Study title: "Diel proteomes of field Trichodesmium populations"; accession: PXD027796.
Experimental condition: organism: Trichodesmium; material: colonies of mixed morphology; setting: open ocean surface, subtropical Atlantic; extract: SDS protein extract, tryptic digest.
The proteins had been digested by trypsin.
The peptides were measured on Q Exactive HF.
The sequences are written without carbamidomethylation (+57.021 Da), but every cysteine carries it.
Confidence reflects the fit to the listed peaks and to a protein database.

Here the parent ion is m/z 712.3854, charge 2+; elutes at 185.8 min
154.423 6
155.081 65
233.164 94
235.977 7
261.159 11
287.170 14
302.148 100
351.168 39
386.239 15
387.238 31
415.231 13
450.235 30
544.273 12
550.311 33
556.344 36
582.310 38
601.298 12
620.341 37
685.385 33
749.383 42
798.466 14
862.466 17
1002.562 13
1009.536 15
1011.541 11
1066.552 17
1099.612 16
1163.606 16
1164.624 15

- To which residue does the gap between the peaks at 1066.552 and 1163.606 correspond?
  The residue matching the gap of 97.054 is proline (P), residue mass 97.053.

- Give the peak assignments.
  351.17 -> y_3 +GM[+15.9949]K | 450.24 -> y_4 +V | 620.34 -> y_6 +GI | 749.38 -> y_7 +E | 862.47 -> y_8 +I | 1009.54 -> y_9 +F | 1066.55 -> y_10 +G | 1163.61 -> y_11 +P | 582.31 -> y_11++ | 261.16 -> b_2 +FI | 415.23 -> b_4 +PG | 287.17 -> y_3-CH4SO | 386.24 -> y_4-CH4SO | 556.34 -> y_6-CH4SO | 685.39 -> y_7-CH4SO | 798.47 -> y_8-CH4SO | 1002.56 -> y_10-CH4SO | 1099.61 -> y_11-CH4SO | 550.31 -> y_11-CH4SO++ | 233.16 -> a_2 | 387.24 -> a_4 | 155.08 -> internal PG | 302.15 -> internal PGF | 544.27 -> internal PGFIE | 601.30 -> internal PGFIEG

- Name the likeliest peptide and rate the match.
  FIPGFIEGIVGM[+15.9949]K (almost certain, 99%)

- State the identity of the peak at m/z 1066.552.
  m/z 1066.552 is identified as y_10, representing the last 10 residues (GFIEGIVGMK), charge 1+.

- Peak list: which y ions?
  y3, y4, y6, y7, y8, y9, y10 and y11.

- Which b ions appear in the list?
  b2 and b4.

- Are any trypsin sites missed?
  No, none.